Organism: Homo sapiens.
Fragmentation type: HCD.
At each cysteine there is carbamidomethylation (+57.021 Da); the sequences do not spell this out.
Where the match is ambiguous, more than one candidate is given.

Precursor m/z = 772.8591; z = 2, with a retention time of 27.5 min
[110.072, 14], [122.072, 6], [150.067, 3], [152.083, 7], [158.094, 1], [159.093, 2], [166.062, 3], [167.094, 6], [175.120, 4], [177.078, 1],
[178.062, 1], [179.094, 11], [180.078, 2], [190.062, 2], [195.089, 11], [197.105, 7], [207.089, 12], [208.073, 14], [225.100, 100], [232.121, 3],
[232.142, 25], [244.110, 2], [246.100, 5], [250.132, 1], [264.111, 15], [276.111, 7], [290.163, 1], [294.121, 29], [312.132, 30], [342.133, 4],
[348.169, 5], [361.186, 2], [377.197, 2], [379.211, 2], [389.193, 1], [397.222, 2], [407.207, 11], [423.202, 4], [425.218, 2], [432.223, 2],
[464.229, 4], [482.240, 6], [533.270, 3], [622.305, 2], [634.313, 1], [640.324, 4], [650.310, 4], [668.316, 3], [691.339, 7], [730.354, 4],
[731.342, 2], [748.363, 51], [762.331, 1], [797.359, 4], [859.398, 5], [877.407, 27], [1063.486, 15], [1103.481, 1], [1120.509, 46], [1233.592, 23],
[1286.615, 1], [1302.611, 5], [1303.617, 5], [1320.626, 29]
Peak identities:
* 175.12 = y1
* 232.14 = y2
* 361.19 = y3
* 432.22 = y4
* 533.27 = y5
* 634.31 = y6
* 691.34 = y7
* 748.36 = y8
* 877.41 = y9
* 1063.49 = y10
* 1120.51 = y11
* 1233.59 = y12
* 1320.63 = y13
* 225.10 = b2
* 312.13 = b3
* 425.22 = b4
* 482.24 = b5
* 668.32 = b6
* 797.36 = b7
* 158.09 = y1-NH3
* 730.35 = y8-H2O
* 731.34 = y8-NH3
* 859.40 = y9-H2O
* 1103.48 = y11-NH3
* 1302.61 = y13-H2O
* 207.09 = b2-H2O
* 294.12 = b3-H2O
* 407.21 = b4-H2O
* 464.23 = b5-H2O
* 650.31 = b6-H2O
* 197.11 = a2
* 397.22 = a4
* 640.32 = a6
* 244.11 = internal GW
* 110.07 = H immonium
* 159.09 = W immonium
* 1303.62 = y13-H2O iso1
Possible identities:
1. SHSLGWEGGTTAEGR	99%
PTMs: none; Molecular formula: C64H97N21O24; Cleavages seen: 13 of 14; Protein: Coiled-coil domain-containing protein 107 (CCDC107, Q8WV48); Position in protein: 262-276; Taxon: Homo sapiens; Precursor neutral mass: 1543.704 Da